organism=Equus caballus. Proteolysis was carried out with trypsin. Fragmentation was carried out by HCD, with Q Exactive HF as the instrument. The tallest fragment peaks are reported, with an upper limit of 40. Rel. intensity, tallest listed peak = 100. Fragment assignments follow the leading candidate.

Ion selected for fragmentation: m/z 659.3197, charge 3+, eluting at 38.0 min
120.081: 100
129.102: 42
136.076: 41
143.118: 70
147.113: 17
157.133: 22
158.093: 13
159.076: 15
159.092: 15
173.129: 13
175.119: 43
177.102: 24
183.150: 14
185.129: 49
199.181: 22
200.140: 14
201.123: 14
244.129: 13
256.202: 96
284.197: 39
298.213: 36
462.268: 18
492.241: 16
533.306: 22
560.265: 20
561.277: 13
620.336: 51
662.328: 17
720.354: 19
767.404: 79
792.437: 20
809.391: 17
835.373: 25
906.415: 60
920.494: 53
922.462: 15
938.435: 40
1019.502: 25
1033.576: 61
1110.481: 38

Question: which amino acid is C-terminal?
R (arginine).

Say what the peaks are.
F immonium	120.081
y1-NH3	158.093
y1	175.119
y4	462.268
y5	533.306
b4	561.277
y6	620.336
b5	662.328
y7	767.404
b6	809.391
b7	938.435
b8	1110.481

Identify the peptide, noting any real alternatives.
RFQETFED(cam)VFSASSLR (0.85)

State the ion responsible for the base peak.
That's F immonium at m/z 120.081, in other words the immonium ion of phenylalanine.

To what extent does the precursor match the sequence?
Error in ppm: -3.2 (calculated m/z 659.3218).

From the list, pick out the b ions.
b4, b5, b6, b7 and b8.